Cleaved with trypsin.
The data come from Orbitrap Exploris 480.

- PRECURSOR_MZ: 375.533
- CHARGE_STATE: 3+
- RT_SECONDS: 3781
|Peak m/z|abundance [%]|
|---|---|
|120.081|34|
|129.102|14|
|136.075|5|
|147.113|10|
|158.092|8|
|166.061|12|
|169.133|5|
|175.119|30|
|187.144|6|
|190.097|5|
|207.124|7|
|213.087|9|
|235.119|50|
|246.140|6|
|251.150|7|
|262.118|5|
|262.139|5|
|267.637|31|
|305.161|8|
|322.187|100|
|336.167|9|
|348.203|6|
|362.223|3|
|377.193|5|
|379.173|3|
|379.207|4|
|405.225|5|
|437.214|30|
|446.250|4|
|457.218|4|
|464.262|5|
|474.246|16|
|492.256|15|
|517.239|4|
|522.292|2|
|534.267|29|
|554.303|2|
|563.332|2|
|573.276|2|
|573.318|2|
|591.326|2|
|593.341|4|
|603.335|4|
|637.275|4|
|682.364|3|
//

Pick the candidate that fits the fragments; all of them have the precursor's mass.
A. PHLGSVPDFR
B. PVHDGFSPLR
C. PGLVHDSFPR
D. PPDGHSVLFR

A, sequence PHLGSVPDFR. Series b and y, matched ions: 10 for A, 1 for B, 1 for C and 2 for D.

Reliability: 99%
What each peak is: imm(F) (120.08); y1-NH3 (158.09); y1 (175.12); a2 (207.12); int(PD) (213.09); b2 (235.12); int(HL) (251.15); y4++ (267.64); y2-NH3 (305.16); y2 (322.19); b3 (348.20); b4 (405.23); y3 (437.21); a5 (464.26); b5-H2O (474.25); b5 (492.26); y4-NH3 (517.24); y4 (534.27); a6 (563.33); b6-H2O (573.32); b6 (591.33)